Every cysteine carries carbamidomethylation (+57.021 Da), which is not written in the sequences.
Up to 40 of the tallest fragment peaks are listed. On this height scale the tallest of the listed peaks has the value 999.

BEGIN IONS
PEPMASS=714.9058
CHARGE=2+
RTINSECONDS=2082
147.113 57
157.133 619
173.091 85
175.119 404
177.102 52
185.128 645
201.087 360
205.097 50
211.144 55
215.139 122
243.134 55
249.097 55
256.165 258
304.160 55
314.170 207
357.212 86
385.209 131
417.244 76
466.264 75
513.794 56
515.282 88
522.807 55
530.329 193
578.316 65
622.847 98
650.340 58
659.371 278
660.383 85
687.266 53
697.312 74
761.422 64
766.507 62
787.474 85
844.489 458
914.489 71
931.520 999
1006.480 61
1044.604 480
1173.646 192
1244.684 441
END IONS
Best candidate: AIAELSGKEILER, probability 99%
PTMs: none | Chemical formula: C62H109N17O21 | Monoisotopic mass: 1427.7984 Da | Mass error: -0.9 ppm | Matched intensity: 88% | Bond coverage: 11 of 12 | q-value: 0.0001 | From protein: Single-stranded TG1-3 DNA-binding protein (MMYC01_200135, A0A150ASG8) | Residues: 106-118 | Measured neutral mass: 1427.797 Da | Order not shown by the fragments: A1-I2
Annotated peaks: y1 at 175.119, y2 at 304.160, y3 at 417.244, y4 at 530.329, y5 at 659.371, y6 at 787.474, y7 at 844.489, y8 at 931.520, y8^2 at 466.264, y9 at 1044.604, y9^2 at 522.807, y10 at 1173.646, y11 at 1244.684, y11^2 at 622.847, b2 at 185.128, b3 at 256.165, b4 at 385.209, y8-NH3 at 914.489, y10-H2O^2 at 578.316, a2 at 157.133, a4 at 357.212, AE-CO internal at 173.091, AE internal at 201.087, EL-CO internal at 215.139, EL internal at 243.134, IAE internal at 314.170

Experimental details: The sample was prepared from Madurella mycetomatis. Digestion was done with trypsin. The spectra come from Q Exactive, and fragmentation was by HCD.